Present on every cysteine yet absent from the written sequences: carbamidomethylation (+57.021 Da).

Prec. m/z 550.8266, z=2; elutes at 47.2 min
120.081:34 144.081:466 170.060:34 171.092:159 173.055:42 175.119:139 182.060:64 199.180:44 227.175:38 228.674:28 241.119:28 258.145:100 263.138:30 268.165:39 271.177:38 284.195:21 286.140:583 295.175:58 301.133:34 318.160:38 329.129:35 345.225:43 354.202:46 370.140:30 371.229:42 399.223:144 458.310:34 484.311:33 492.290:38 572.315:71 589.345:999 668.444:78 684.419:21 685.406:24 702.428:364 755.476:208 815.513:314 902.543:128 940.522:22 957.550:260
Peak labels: y1 +R (175.119); y4 +GLF (492.290); y5 +P (589.345); y5^2 (295.175); y6 +L (702.428); y7 +L (815.513); b2 +DG (173.055); b3 +L (286.140); b4 +L (399.223); y5-NH3 (572.315); y6-NH3 (685.406); a3 (258.145); a4 (371.229); LL-CO internal (199.180); LL internal (227.175); LPG internal (268.165); GLL internal (284.195); immonium F (120.081)
Likeliest peptide: DGLLLPGLFR
Assignment confidence: 99%
Theoretical neutral mass: 1099.6390 Da
Explained intensity: 63%
Bonds covered: 6 of 9
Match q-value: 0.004
Measured neutral mass: 1099.639 Da
Residues whose order the peaks leave open: D1-G2, G7-F9

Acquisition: Protease used: trypsin. The spectra come from Q Exactive HF, and fragmentation was by HCD.